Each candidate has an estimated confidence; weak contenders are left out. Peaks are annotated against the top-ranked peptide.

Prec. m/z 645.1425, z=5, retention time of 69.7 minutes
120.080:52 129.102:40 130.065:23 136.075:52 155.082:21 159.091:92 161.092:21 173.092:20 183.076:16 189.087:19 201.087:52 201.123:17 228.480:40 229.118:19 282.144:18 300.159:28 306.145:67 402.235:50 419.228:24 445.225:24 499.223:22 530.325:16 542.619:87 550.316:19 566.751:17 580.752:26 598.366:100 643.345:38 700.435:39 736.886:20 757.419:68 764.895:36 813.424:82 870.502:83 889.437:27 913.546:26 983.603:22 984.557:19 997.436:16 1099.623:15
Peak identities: {"y4": 402.235, "y5": 530.325, "y7": 700.435, "y10": 913.546, "y11": 1099.623, "y11 2+": 550.316, "y13 2+": 643.345, "y15 2+": 764.895, "y16 2+": 813.424, "y16 3+": 542.619, "b2": 201.087, "b3": 300.159, "y1-H2O": 129.102, "y2-NH3": 201.123, "b2-H2O": 183.076, "b3-H2O": 282.144, "a2": 173.092, "int(PG)": 155.082, "int(VE)": 229.118, "immonium W": 159.091}
Proposed sequence: EAVEASKPKDVDLTLPGWGEWGGVGLKPSAK
Probability: 90%
Chemical formula: C146H229N37O45
Theoretical neutral mass: 3220.6768 Da
Mass error: -0.2 ppm
Matched intensity: 50%
Residues whose order the peaks leave open: E1-A2, E4-L15, G17-W18, G19-E20, G22-V24, G25-L26, P28-K31

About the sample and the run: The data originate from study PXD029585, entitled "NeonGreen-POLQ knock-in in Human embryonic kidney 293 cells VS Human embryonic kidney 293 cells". Organism(s): Homo sapiens. Experimental condition: strain: HEK-293T; material: nuclear extract; extract: mNeonGreen-Trap immunoprecipitation. The protease used was trypsin. Which instrument and fragmentation? Orbitrap Exploris 480 and HCD.